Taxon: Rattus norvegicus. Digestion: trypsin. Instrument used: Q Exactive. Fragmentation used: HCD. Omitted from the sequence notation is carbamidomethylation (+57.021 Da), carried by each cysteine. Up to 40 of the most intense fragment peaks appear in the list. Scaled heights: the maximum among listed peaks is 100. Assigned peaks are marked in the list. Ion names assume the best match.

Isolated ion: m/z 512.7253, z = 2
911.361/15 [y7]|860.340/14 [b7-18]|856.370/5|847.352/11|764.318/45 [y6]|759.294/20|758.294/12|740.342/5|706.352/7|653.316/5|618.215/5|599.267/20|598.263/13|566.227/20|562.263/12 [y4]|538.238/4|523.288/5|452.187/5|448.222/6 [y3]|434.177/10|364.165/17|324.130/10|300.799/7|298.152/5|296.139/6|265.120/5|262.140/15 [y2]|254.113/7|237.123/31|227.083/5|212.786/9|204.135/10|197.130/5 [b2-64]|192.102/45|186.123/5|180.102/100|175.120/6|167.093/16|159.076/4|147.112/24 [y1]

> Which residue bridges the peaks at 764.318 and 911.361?
The spacing comes out at 147.043. That corresponds to methionine (M) with oxidation, residue mass 147.035.

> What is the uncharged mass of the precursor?
Taking the proton mass 1.00728 off the m/z and then multiplying by 2 gives 1023.436 Da.

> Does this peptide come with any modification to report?
Yes, as follows: oxidation on M2.

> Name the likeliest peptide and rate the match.
1) LM[Oxidation]SDNWDK [high, 99%]

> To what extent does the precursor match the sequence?
Theory gives m/z 512.7238; the error is then +2.8 ppm.